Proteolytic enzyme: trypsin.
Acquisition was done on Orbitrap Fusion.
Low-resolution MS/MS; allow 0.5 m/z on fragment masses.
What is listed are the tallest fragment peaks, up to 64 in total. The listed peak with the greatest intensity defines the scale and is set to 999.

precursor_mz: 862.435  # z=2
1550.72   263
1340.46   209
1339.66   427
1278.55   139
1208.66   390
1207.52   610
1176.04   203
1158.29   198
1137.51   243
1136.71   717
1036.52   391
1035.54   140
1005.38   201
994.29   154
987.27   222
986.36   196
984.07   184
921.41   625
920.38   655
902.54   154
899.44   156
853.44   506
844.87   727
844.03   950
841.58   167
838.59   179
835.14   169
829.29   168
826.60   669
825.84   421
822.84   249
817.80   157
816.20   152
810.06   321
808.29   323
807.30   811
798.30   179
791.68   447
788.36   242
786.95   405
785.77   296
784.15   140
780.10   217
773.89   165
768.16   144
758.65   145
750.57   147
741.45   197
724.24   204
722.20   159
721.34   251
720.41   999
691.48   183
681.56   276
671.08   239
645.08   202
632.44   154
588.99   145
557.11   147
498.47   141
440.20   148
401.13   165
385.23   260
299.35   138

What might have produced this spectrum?
AASDTAATDLSPTHPIR
P(correct): 99%

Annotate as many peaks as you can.
385.23 → y3
720.41 → y6
721.34 → y6 13C
791.68 → y15(2+)
807.30 → y7
808.29 → y7 13C
853.44 → prec-H2O(2+)
899.44 → b10-H2O
902.54 → y8-H2O
920.38 → y8
986.36 → b11-H2O
1035.54 → y9
1136.71 → y10
1137.51 → y10 13C
1207.52 → y11
1208.66 → y11 13C
1278.55 → y12
1339.66 → b14

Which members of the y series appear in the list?
y3, y6, y7, y8, y9, y10, y11, y12 and y15.

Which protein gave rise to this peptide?
14-3-3 domain-containing protein (KP509_31G032200, A0A8T2QWU1), residues 157 to 173.